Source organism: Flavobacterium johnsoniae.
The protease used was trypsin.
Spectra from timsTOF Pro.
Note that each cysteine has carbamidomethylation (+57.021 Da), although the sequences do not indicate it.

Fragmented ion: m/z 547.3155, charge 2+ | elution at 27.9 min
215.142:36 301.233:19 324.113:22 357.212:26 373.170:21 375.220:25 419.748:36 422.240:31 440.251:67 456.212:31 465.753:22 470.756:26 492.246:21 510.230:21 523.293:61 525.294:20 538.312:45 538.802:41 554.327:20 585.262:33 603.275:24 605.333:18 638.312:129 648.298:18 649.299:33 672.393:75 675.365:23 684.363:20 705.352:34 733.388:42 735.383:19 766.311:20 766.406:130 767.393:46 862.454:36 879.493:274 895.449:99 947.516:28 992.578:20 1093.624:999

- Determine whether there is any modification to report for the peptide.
  No, there is none to report.

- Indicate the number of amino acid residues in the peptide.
  It has 9 residues.

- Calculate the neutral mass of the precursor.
  That works out to 1092.616 Da: (m/z − 1.00728) × 2.

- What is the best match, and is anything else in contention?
  TLIKDTFQK (99%)

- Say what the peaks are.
  1093.624 [prec], 879.493 [y(7)], 766.406 [y(6)], 638.312 [y(5)], 672.393 [b(6)], 440.251 [y(7)++], 523.293 [y(4)], 538.312 [prec-H2O++], 538.802 [prec-NH3++], 215.142 [b(2)], 862.454 [y(7)-NH3], 422.240 [y(3)], 947.516 [b(8)], 357.212 [int. IKD], 465.753 [b(8)-NH3++], 492.246 [int. KDTF], 992.578 [y(8)], 554.327 [b(5)-NH3]

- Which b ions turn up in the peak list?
  b2, b6 and b8.